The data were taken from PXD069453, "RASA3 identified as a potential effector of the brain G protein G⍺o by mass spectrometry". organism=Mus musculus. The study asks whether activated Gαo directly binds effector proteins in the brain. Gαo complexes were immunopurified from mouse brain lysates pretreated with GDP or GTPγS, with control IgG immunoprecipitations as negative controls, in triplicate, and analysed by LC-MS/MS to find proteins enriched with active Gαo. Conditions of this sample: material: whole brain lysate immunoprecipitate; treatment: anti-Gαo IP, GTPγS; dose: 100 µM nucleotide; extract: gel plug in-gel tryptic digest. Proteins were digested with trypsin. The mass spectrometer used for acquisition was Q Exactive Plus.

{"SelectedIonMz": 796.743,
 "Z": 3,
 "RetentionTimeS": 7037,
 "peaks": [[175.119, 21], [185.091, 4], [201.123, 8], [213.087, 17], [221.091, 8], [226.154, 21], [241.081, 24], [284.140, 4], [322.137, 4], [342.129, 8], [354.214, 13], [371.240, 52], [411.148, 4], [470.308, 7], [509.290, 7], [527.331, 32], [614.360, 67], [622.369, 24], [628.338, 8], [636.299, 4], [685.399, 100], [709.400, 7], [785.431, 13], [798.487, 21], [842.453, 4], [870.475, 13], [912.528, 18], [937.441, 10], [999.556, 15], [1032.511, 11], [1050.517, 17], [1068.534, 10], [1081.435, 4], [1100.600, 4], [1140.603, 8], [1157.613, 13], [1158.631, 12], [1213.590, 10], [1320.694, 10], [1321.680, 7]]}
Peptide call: (ac)-SETSPKPWIYGTSNLASGVPVR
How sure: 90%
Cleavages seen: 12 of 21 | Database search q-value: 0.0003 | Protein: Immunoglobulin kappa variable 4-53 (Igkv4-53, A0A0G2JFC6) | Position in protein: 63-84 | Taxon: Mus musculus | Precursor neutral mass: 2387.207 Da
Fragment ions:
175.119: y1 +R
371.240: y3 +PV
470.308: y4 +V
527.331: y5 +G
614.360: y6 +S
685.399: y7 +A
798.487: y8 +L
912.528: y9 +N
999.556: y10 +S
1100.600: y11 +T
1157.613: y12 +G
1320.694: y13 +Y
1068.534: b9
354.214: y3-NH3
1140.603: y12-NH3
241.081: b2-H2O
342.129: b3-H2O
937.441: b8-H2O
1050.517: b9-H2O
1213.590: b10-H2O
636.299: b11-NH3^2
185.091: int(SP)
221.091: int(YG)
226.154: int(PK)
284.140: int(PW)
322.137: int(YGT)
509.290: int(PKPW)
622.369: int(PKPWI)
785.431: int(PKPWIY)